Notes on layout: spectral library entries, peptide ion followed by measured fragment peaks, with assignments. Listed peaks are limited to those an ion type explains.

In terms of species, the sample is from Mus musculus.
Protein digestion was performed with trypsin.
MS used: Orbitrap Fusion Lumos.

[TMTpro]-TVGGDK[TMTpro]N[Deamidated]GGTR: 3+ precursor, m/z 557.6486
158.092 6 y1-NH3
175.119 15 y1
305.214 17 whole tag
373.182 5 y4-NH3
390.209 100 y4
406.261 11 b1
469.272 10 y6++
487.225 8 y5-H2O
488.210 3 y5-NH3
505.236 12 y5
505.330 4 b2
583.854 4 b6++
641.367 7 b7++
663.362 6 int(DK[TMTpro]N[Deamidated])
734.398 11 b5
1670.927 14 precursor
Reliability: 99%

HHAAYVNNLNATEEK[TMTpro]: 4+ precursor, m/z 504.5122
110.071 20 imm. H
136.076 32 imm. Y
158.092 4 int(NA-CO)
186.087 4 int(NA)
200.139 5 int(NL-CO)
203.102 4 int(TE-CO)
209.103 9 b4++
213.087 7 int(TE-H2O)
226.163 5 y1++
228.134 13 int(NL)
229.093 13 int(NN)
231.097 5 int(TE)
247.130 4 a2
275.125 39 b2
280.140 5 int(HAA)
305.214 25 whole tag
328.151 19 b3-H2O
342.177 6 int(NNL)
346.162 13 b3
417.199 36 b4
443.203 6 int(HAAY)
451.320 100 y1
552.267 19 a5
562.351 26 y2-H2O
580.262 62 b5
580.362 63 y2
651.336 11 a6
679.330 27 b6
691.394 20 y3-H2O
709.405 20 y3
793.373 34 b7
810.451 9 y4
890.389 17 b8-NH3
907.416 41 b8
1020.500 8 b9
Reliability: 99%